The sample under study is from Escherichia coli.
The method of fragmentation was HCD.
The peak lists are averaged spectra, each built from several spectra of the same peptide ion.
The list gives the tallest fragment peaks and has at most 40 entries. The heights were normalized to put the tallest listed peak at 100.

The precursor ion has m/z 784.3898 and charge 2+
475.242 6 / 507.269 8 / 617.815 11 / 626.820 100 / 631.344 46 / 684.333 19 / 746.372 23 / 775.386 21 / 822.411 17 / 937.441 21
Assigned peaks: [(631.344, "y_5"), (746.372, "y_6 +D"), (626.820, "y_11²⁺"), (684.333, "y_12²⁺ +D"), (822.411, "b_8"), (937.441, "b_9 +D"), (617.815, "y_11-H2O²⁺"), (775.386, "prec-H2O²⁺")]
Rank 1: TVDGPSHKDWRGGR
Est. probability: 90%
Mods: none; Formula: C66H102N24O21; Theoretical neutral mass: 1566.7651 Da; Backbone bonds with an ion: 4 of 13; Order taken from the database: T1-V2, G4-K8, W10-R14